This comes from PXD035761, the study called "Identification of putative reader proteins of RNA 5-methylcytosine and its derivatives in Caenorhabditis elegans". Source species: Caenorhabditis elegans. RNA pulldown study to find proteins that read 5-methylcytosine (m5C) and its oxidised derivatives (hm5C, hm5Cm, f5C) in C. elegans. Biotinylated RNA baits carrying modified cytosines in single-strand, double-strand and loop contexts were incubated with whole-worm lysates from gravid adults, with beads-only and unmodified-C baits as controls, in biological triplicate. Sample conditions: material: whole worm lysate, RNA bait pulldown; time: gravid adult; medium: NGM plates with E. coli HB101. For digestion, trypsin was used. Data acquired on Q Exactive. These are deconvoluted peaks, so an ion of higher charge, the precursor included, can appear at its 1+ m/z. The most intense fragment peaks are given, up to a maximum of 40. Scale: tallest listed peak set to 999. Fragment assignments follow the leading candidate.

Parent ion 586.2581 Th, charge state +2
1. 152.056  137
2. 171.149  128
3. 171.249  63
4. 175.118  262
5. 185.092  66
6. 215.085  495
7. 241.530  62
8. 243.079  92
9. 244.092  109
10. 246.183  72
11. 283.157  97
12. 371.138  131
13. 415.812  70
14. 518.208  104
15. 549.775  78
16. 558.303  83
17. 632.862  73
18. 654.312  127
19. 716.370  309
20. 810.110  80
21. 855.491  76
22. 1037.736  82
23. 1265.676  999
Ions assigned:
215.085 a2
243.079 b2
371.138 b3
518.208 b4
654.312 y5
Candidates, best first:
  C[Pyro-carbamidomethyl]VQFYENTK (40%)